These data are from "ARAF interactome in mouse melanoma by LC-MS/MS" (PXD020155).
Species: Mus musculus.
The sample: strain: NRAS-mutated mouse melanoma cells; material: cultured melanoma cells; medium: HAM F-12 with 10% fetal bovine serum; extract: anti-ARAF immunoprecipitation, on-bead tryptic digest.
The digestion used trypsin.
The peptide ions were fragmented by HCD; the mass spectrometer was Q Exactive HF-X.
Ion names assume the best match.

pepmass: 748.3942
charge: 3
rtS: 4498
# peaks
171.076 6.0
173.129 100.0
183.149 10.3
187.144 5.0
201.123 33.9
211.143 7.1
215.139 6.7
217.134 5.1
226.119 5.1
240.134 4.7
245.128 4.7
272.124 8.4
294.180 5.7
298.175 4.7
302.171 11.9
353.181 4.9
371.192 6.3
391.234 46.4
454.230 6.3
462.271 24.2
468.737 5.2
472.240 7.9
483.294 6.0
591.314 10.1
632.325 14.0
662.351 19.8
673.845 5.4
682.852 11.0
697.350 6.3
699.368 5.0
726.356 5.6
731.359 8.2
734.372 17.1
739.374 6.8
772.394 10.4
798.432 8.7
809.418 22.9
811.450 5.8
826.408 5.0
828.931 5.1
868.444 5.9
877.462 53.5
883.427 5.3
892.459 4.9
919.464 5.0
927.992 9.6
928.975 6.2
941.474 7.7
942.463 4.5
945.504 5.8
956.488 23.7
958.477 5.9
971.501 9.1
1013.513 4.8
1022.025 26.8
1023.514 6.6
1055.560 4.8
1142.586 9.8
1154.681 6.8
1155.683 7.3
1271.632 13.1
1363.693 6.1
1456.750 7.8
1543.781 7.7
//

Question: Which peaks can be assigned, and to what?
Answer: [(294.180, "y2 +FK"), (391.234, "y3 +P"), (462.271, "y4 +A"), (591.314, "y5 +E"), (662.351, "y6 +A"), (809.418, "y7 +F"), (956.488, "y8 +F"), (1055.560, "y9 +V"), (1142.586, "y10 +S"), (1271.632, "y11 +E"), (1456.750, "y13 +GK"), (1543.781, "y14 +S"), (772.394, "y14^2"), (828.931, "y15^2 +L"), (877.462, "y16^2 +P"), (927.992, "y17^2 +T"), (971.501, "y18^2 +S"), (1022.025, "y19^2 +T"), (201.123, "b2 +SI"), (302.171, "b3 +T"), (919.464, "y17-17^2"), (1013.513, "y19-17^2"), (371.192, "b4-18"), (472.240, "b5-18"), (173.129, "a2"), (183.149, "internal-PL-28"), (187.144, "internal-IT-28"), (211.143, "internal-PL"), (215.139, "internal-IT"), (217.134, "internal-PF-28"), (245.128, "internal-PF"), (272.124, "internal-AEA"), (298.175, "internal-PLS"), (483.294, "internal-PLSGK")]

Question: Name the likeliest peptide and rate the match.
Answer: {"SITSTPLSGKESVFFAEAPFK": 0.99}

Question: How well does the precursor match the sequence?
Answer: Against the calculated m/z of 748.3913, the error is +3.8 ppm.

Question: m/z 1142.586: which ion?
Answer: m/z 1142.586: y10, the last 10 residues (SVFFAEAPFK), charge 1+.